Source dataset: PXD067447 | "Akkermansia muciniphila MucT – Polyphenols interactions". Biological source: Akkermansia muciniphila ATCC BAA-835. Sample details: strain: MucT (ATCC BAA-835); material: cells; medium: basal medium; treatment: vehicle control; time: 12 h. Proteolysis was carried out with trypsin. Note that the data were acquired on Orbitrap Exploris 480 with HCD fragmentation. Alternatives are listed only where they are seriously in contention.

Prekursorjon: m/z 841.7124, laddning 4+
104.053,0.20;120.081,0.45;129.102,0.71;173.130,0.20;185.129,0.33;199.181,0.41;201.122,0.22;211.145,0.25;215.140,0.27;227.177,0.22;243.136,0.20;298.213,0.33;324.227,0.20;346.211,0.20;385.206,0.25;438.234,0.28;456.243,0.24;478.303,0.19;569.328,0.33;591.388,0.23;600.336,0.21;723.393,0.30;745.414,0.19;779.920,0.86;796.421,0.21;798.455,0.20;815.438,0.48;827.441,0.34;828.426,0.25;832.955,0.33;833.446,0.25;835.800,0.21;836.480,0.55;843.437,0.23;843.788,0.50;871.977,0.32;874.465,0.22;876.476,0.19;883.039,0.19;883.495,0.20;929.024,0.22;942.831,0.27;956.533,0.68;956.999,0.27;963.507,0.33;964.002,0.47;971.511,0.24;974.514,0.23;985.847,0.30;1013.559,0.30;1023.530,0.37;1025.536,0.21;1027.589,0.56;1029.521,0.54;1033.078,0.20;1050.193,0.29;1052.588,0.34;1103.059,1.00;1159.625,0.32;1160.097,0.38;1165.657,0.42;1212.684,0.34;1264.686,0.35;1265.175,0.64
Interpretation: ELAAALPGLPLIFMDECLTTVIAQEKLHAAGK (90%)
Molecular formula: C152H251N37O44S2 | Monoisotopic mass: 3362.7982 Da | Bond coverage: 12 of 31 | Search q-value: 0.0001 | Source protein: Putative pre-16S rRNA nuclease (Amuc_1191, B2URD1) | Position in protein: 83-114 | Observed mass: 3362.820 Da | Order not fixed by the main ion series: E1-L2, P7-G8, P10-I12, D15-V21, A23-H28, A29-K32
Peak annotations:
346.211 y_4
1052.588 y_10
1165.657 y_11
964.002 y_18++
1029.521 y_19++
1103.059 y_20++
1264.686 y_23++
843.437 y_23+++
243.136 b_2
385.206 b_4
456.243 b_5
569.328 b_6
723.393 b_8
836.480 b_9
129.102 y_1-H2O
832.955 y_16-H2O++
833.446 y_16-NH3++
438.234 b_5-H2O
215.140 a_2
324.227 LPL internal
478.303 PGLPL internal
591.388 PGLPLI internal
104.053 imm. M
120.081 imm. F